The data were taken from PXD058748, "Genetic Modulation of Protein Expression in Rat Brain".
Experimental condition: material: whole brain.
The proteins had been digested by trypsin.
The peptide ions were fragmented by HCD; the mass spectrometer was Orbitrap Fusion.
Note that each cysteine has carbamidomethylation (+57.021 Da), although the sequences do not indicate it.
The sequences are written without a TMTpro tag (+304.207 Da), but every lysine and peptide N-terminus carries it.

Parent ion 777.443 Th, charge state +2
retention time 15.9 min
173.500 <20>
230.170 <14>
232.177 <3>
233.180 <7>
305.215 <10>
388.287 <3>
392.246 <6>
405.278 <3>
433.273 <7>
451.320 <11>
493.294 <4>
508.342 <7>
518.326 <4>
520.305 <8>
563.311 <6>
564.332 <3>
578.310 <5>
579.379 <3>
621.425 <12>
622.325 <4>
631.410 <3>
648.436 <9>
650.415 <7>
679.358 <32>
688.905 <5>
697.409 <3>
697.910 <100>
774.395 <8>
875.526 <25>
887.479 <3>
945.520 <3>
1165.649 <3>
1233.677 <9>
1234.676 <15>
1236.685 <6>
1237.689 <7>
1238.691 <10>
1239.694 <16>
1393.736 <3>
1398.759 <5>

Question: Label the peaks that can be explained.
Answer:
451.320,y1 +K
579.379,y2 +Q
650.415,y3 +A
875.526,y5 +PQ
392.246,b1 +S
493.294,b2 +T
564.332,b3 +A
679.358,b4 +D
305.215,tag ion

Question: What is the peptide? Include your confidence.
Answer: STADPQAQK
How sure: 99%

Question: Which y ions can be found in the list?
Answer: y1, y2, y3 and y5.

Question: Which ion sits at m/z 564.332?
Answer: m/z 564.332 is due to b3, that is, the first 3 residues (STA), charge 1+.

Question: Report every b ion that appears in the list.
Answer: b1, b2, b3 and b4.